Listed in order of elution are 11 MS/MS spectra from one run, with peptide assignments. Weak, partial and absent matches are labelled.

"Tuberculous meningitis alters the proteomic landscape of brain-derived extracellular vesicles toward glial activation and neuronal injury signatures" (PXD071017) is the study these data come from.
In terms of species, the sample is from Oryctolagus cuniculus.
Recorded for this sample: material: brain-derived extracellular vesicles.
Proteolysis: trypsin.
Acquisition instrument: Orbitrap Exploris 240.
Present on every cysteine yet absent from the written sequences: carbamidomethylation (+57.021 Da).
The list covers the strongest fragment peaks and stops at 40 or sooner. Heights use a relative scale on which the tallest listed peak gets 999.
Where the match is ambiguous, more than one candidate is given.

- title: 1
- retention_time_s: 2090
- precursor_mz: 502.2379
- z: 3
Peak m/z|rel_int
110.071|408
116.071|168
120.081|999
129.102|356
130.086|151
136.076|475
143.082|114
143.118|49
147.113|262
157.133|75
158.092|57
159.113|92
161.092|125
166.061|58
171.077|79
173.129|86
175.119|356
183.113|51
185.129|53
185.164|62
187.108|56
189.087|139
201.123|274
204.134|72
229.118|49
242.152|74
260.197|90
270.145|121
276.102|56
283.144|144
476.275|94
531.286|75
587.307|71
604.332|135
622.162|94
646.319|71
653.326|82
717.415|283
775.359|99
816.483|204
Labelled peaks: no assignments
Peptide call: unassigned

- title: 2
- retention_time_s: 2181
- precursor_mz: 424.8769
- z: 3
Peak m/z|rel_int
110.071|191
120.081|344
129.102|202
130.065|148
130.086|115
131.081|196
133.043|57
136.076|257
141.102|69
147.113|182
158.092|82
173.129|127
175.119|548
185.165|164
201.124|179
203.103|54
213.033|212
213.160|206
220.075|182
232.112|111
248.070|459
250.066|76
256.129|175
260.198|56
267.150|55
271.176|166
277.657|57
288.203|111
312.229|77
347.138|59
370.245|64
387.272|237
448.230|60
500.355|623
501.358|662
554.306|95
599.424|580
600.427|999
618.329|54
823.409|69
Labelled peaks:
175.119 y1 +R
823.409 y6
158.092 y1-NH3
110.071 immonium H
120.081 immonium F
133.043 immonium C(cam)
Peptide call: AGSPHLECFVR
Probability: 50%
Runners-up: PGTIHGDFCIR (10%)
The evidence is split between these peptides.
Probable second peptide in the scan: SCVIVIR, charge 2, m/z 423.75; its peaks: b2 248.070, y2 288.203, b3 347.138, y3 387.272, y4 500.355, y5 599.424

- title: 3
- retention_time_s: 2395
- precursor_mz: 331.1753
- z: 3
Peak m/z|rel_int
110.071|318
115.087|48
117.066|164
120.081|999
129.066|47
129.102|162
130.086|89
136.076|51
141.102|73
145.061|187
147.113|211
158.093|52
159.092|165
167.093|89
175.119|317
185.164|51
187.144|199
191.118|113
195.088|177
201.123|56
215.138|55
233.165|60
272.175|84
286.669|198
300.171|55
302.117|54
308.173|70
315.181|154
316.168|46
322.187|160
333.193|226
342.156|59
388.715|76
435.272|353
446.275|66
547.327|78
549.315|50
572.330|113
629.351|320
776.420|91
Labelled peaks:
175.119 y1 +R
322.187 y2 +F
435.272 y3 +L
572.330 y4 +H
286.669 y4 2+
629.351 y5 +G
315.181 y5 2+
776.420 y6 +F
388.715 y6 2+
145.061 b2 +SG
158.093 y1-NH3
117.066 a2
129.066 internal-GA
167.093 internal-GH-CO
195.088 internal-GH
308.173 internal-GHL
342.156 internal-FGH
110.071 immonium H
120.081 immonium F
Peptide call: SGAFGHLFR
Probability: 90%
Chemical formula: C46H66N14O11
Calculated monoisotopic mass: 990.5035 Da
Backbone bonds with an ion: 7 of 8

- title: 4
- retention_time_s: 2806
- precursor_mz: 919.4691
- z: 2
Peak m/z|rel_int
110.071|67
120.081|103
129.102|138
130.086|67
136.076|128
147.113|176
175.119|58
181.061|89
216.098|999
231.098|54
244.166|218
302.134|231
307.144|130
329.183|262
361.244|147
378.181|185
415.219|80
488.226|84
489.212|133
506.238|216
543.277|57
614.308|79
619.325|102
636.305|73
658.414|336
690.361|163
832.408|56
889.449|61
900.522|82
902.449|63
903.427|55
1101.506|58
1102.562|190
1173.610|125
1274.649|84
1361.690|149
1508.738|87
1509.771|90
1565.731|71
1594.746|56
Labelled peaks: no assignments
Peptide call: not identified

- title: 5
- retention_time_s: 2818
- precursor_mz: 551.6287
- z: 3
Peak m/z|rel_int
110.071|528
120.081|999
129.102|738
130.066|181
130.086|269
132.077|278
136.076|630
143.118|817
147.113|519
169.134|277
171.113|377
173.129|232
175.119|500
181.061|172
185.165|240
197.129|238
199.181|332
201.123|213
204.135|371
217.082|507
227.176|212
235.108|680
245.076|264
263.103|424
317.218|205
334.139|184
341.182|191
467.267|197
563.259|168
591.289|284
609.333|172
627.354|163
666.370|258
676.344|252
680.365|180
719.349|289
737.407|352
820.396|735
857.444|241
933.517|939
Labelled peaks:
175.119 y1 +R
666.370 y6
737.407 y7 +A
933.517 y9 +PV
467.267 y9 2+
263.103 b2 +DF
334.139 b3 +A
235.108 a2
110.071 immonium H
120.081 immonium F
Peptide call: DFAVSTVPVAGPSHLR
Probability: 90%
Chemical formula: C74H117N21O22
Calculated monoisotopic mass: 1651.8682 Da
Backbone bonds with an ion: 6 of 15

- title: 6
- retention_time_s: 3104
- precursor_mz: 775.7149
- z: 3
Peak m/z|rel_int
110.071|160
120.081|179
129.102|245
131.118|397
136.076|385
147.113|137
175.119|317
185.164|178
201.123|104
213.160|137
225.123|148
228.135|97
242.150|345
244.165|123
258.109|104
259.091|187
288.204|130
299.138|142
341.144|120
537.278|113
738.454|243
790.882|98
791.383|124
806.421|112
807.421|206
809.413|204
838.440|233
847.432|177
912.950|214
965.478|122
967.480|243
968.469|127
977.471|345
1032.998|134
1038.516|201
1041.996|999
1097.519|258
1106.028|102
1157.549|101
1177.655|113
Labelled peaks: no assignments
Peptide call: unidentified

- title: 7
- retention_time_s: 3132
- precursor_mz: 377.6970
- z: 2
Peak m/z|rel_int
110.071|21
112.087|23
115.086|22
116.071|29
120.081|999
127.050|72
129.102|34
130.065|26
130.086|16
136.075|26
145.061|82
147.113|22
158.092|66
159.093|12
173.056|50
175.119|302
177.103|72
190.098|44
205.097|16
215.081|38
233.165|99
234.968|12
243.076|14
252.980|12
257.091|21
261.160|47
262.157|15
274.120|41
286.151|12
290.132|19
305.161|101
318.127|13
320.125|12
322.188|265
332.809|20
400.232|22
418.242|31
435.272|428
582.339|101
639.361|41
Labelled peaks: no assignments
Peptide call: unknown

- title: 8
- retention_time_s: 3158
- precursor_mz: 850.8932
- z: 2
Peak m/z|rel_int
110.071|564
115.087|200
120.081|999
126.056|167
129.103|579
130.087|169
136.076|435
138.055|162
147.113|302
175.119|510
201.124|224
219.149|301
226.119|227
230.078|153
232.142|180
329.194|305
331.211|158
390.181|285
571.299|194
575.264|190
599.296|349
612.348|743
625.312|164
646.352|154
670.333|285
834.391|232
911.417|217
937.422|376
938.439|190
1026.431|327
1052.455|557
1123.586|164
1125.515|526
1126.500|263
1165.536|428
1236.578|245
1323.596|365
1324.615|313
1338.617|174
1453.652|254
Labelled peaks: no assignments
Peptide call: none found

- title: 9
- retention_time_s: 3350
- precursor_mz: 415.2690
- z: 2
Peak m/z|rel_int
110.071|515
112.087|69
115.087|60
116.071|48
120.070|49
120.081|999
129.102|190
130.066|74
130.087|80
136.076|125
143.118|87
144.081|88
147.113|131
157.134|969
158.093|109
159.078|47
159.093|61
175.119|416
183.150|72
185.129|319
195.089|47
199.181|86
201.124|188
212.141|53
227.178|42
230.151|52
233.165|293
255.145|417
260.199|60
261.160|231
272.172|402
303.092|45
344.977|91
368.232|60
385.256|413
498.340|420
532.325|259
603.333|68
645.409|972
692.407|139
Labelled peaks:
175.119 y1 +R
272.172 y2 +P
385.256 y3 +I
532.325 y4 +F
645.409 y5 +L
185.129 b2 +AL
158.093 y1-NH3
255.145 y2-NH3
368.232 y3-NH3
157.134 a2
199.181 internal-LL-CO
227.178 internal-LL
233.165 internal-LF-CO
261.160 internal-LF
112.087 immonium R-NH3
120.081 immonium F
Peptide call: ALLFIPR
Probability: 85%
Chemical formula: C41H68N10O8
Calculated monoisotopic mass: 828.5222 Da
Backbone bonds with an ion: 5 of 6

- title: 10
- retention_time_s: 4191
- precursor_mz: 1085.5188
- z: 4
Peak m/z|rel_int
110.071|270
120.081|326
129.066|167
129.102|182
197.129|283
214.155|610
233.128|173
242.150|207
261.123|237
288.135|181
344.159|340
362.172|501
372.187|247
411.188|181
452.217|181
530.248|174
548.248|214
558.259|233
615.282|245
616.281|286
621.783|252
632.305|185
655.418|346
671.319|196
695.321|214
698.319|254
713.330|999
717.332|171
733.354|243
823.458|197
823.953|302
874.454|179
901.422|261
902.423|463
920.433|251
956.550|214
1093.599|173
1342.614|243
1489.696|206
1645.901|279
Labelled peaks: no assignments
Peptide call: unknown

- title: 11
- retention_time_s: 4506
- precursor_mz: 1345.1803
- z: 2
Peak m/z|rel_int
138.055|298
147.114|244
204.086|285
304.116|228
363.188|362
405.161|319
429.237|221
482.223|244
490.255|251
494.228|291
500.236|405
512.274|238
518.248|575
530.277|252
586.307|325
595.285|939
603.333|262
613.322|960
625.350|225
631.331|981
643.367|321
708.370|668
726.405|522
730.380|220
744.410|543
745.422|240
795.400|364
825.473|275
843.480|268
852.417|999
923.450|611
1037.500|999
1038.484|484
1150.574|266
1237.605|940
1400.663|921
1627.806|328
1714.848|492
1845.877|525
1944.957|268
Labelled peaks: no assignments
Peptide call: unidentified
Seems to contain ions of: TTSDLLLVMSNLYSLNAGSLTMSEK, charge 2, m/z 1344.68; its peaks: y1 147.114, y3 363.188, b4 405.161, y4 494.228, b5 518.248, b6 631.331, b7 744.410, b8 843.480, y8 852.417, y9 923.450, y10 1037.500, y11 1150.574, y12 1237.605, y15 1627.806, y17 1845.877